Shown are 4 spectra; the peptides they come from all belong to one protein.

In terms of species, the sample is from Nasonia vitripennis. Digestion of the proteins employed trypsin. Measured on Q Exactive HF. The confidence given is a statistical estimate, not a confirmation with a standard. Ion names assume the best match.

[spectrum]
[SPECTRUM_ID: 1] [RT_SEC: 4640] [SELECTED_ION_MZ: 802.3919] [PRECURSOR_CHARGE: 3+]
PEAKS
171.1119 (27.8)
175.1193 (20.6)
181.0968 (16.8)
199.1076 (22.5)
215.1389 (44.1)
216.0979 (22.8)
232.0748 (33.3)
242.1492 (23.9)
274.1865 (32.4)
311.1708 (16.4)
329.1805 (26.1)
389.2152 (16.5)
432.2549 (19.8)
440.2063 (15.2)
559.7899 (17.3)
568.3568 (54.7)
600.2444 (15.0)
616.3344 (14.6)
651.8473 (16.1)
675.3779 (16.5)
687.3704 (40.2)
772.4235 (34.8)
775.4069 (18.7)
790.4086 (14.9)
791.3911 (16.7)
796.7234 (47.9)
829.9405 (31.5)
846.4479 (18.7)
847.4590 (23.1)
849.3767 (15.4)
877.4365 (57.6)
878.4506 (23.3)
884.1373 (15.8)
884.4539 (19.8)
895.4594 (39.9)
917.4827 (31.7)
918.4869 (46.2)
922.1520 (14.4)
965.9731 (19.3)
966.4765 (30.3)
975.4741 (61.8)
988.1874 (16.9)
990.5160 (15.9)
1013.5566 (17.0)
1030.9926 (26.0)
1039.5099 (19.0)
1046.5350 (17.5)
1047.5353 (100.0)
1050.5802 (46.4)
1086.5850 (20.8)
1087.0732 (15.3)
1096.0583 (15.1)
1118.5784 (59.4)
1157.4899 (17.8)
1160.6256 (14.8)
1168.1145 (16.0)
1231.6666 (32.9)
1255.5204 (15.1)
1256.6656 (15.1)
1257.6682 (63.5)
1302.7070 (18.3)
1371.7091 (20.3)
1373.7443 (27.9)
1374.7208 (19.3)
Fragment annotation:
y1 +R: 175.1193
y4 +VAS: 432.2549
y6 +KD: 675.3779
y7 +D: 790.4086
y8 +S: 877.4365
y9 +I: 990.5160
y10 +G: 1047.5353
y11 +A: 1118.5784
y11^2+: 559.7899
y12 +L: 1231.6666
y12^2+: 616.3344
y13 +A: 1302.7070
y13^2+: 651.8473
y14 +A: 1373.7443
y14^2+: 687.3704
y16^2+ +GI: 772.4235
y17^2+ +D: 829.9405
b4: 440.2063
b5 +C(cam): 600.2444
parent-17^3+: 796.7234
GIA internal: 242.1492
SLQ-18 internal: 311.1708
SLQ internal: 329.1805
Interpretation: (pyro)-QSLQC(cam)M(ox)DGIAALAGISDKDVASR
Match confidence: 90%

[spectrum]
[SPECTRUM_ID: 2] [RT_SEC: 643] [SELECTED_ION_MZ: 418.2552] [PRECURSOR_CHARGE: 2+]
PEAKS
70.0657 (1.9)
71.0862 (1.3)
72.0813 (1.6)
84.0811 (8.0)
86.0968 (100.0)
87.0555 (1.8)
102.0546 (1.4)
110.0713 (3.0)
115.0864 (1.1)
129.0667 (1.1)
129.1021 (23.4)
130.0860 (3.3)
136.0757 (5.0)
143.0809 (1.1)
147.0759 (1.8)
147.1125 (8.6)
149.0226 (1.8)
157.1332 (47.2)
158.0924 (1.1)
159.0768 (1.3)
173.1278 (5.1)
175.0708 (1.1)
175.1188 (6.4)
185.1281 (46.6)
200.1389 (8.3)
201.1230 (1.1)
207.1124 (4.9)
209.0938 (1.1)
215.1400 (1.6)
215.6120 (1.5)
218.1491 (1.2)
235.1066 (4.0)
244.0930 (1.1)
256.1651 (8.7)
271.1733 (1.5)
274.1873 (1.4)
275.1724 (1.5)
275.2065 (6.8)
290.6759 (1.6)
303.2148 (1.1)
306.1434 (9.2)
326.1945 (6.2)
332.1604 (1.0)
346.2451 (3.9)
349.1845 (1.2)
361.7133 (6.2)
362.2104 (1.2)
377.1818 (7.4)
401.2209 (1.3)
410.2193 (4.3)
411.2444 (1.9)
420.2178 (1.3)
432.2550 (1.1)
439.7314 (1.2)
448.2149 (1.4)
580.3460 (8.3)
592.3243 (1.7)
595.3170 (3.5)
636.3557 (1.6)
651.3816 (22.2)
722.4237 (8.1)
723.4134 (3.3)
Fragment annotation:
y1 +K: 147.1125
y2 +K: 275.2065
y3 +A: 346.2451
y5 +YA: 580.3460
y5^2+: 290.6759
y6 +A: 651.3816
y6^2+: 326.1945
y7 +A: 722.4237
y7^2+: 361.7133
b2 +LA: 185.1281
b3 +A: 256.1651
y1-18: 129.1021
y1-17: 130.0860
b4-18: 401.2209
a2: 157.1332
AA-28 internal: 115.0864
AA internal: 143.0809
AK internal: 200.1389
AY-28 internal: 207.1124
AY internal: 235.1066
AAY internal: 306.1434
AAYA internal: 377.1818
K-17 immonium: 84.0811
L/I immonium: 86.0968
Y immonium: 136.0757
Interpretation: LAAYAAKK
Match confidence: 99%

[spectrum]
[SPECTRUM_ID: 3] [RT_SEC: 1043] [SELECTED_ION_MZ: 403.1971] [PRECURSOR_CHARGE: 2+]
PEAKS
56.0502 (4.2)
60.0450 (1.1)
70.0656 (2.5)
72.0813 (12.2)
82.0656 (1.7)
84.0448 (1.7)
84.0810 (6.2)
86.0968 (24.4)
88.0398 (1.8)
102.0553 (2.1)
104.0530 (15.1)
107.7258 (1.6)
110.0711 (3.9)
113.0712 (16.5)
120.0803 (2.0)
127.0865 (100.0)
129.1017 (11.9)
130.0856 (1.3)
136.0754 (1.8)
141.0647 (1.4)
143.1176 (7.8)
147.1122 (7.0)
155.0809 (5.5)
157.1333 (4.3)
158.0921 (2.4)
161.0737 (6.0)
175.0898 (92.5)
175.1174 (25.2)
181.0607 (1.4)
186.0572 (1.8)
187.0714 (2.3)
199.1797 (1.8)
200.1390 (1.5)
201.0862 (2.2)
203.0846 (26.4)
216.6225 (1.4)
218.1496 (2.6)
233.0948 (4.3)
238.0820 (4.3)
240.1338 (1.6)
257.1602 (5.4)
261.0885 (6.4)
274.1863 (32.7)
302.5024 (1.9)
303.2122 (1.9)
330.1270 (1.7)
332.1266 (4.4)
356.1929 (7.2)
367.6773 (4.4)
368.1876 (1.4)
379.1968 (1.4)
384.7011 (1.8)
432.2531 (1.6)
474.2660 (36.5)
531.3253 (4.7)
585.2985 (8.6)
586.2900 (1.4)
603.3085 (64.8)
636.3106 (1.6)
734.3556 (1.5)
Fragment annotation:
y1 +R: 175.1174
y2 +V: 274.1863
y4 +AE: 474.2660
y5 +E: 603.3085
y6 +M: 734.3556
y6^2+: 367.6773
b2 +AM: 203.0846
b3 +E: 332.1266
y1-17: 158.0921
y2-17: 257.1602
y5-18: 585.2985
a2: 175.0898
EA internal: 201.0862
ME-28 internal: 233.0948
ME internal: 261.0885
EAE internal: 330.1270
V immonium: 72.0813
E-18 immonium: 84.0448
E immonium: 102.0553
M immonium: 104.0530
Interpretation: AMEAEVR
Match confidence: 99%

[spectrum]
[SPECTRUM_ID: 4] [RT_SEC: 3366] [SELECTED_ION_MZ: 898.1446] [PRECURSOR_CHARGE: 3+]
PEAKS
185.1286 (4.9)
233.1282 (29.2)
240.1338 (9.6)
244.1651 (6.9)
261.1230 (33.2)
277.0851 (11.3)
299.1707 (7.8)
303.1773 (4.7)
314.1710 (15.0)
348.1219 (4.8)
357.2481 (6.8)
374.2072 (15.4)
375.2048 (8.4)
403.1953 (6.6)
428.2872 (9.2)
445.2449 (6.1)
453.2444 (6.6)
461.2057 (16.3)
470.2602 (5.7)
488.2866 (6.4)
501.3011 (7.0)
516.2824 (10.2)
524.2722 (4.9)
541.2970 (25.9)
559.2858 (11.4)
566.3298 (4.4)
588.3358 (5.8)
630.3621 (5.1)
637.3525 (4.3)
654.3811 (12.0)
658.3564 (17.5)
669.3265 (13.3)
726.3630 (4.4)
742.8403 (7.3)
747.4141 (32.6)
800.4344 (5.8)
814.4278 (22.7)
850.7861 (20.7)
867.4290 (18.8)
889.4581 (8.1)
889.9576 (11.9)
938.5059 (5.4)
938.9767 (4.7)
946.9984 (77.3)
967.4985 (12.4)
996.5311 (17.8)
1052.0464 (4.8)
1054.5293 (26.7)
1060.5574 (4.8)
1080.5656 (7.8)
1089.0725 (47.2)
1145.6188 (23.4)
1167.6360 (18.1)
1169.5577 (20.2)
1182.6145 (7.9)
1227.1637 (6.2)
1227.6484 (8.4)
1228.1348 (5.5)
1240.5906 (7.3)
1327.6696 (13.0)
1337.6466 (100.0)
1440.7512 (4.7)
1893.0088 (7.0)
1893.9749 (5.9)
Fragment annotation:
y4: 501.3011
y5 +S: 588.3358
y7 +PE: 814.4278
y10 +PQK: 1167.6360
y11 +C(cam): 1327.6696
y12 +I: 1440.7512
y16: 1893.0088
y16^2+: 946.9984
y17^2+ +V: 996.5311
y18^2+ +Q: 1060.5574
y19^2+ +G: 1089.0725
y20^2+ +L: 1145.6188
y22^3+ +PY: 850.7861
b3 +AAP: 240.1338
b4 +Y: 403.1953
b5 +L: 516.2824
b8 +GQV: 800.4344
y15-18^2+: 889.4581
y15-17^2+: 889.9576
y18-17^2+: 1052.0464
y19-17^2+: 1080.5656
a4: 375.2048
a5: 488.2866
LGQ internal: 299.1707
PYL internal: 374.2072
APYL internal: 445.2449
PNLQ internal: 453.2444
PYLGQ internal: 559.2858
PNLQI internal: 566.3298
PYLGQV internal: 658.3564
PNLQIC(cam) internal: 726.3630
Interpretation: AAPYLGQVPNLQIC(cam)PQKPESPKEK
Match confidence: 99%

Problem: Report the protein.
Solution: Elongation factor 1-delta (100117276, A0A7M7LIX1).

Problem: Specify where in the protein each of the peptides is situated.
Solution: QSLQCMDGIAALAGISDKDVASR (211-233), AAPYLGQVPNLQICPQKPESPKEK (269-292), LAAYAAKK (325-332), AMEAEVR (359-365).

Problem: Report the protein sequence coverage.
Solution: 15% (62 of 427 residues).